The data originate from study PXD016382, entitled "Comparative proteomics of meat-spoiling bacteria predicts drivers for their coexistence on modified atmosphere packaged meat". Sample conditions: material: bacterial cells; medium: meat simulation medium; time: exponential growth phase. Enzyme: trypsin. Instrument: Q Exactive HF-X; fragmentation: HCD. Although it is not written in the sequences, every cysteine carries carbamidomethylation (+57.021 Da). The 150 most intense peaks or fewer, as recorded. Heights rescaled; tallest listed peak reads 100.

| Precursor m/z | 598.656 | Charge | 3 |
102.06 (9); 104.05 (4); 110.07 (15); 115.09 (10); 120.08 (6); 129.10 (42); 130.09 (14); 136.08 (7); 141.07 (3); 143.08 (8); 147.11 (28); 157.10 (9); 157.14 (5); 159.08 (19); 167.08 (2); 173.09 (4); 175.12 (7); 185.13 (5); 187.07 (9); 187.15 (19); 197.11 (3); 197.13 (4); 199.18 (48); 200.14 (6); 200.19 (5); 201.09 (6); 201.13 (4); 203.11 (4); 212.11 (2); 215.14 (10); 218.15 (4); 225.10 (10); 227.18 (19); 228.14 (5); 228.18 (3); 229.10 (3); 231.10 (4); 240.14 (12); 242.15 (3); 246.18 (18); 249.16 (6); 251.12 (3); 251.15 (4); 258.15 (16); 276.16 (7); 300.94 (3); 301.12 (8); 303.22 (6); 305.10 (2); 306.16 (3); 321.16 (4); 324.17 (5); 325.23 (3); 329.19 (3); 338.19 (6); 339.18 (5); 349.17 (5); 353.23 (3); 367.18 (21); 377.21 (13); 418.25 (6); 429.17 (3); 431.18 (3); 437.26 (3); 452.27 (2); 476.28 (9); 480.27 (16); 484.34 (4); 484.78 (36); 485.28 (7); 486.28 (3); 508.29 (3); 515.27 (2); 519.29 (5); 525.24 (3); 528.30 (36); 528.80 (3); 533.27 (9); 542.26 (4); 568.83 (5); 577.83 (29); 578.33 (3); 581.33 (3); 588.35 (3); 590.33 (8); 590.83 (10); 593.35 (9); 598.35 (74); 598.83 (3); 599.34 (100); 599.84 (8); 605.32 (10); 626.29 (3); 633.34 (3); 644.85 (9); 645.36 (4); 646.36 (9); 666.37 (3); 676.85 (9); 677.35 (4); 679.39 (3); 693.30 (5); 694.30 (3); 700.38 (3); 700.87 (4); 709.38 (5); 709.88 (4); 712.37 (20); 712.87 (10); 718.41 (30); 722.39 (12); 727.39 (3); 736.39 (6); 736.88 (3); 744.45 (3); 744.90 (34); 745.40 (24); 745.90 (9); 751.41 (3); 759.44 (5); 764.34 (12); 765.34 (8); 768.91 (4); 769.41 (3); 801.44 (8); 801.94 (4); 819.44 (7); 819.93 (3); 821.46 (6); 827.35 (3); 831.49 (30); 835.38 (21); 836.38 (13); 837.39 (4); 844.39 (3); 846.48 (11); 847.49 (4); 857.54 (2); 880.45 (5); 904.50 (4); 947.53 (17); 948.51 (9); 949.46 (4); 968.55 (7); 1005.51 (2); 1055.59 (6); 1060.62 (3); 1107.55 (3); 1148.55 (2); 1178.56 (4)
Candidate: GVTLASASNIEKDFDVK (confidence 0.90)
PTMs: none
Molecular formula: C78H128N20O28
Matched intensity: 17%
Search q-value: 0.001
Protein: Large ribosomal subunit protein uL18 (rplR, A0A1D2LJI8)
Protein positions: 50-66
Species: Brochothrix thermosphacta
Precursor neutral mass: 1792.946 Da
Residues the ladder does not order: G1-V2, A7-I10, K12-D13, F14-D15
Ion assignments: 102.06 = E immonium, 120.08 = F immonium, 129.10 = a2, 130.09 = y1-NH3, 147.11 = y1, 157.10 = b2, 240.14 = b3-H2O, 246.18 = y2, 258.15 = b3, 353.23 = b4-H2O, 508.29 = y4, 633.34 = y11^2, 676.85 = y12^2, 677.35 = y12^2 13C, 712.37 = y13^2, 712.87 = y13^2 13C, 751.41 = y6, 768.91 = y14^2, 769.41 = y14^2 13C, 819.44 = y15^2, 819.93 = y15^2 13C, 880.45 = y7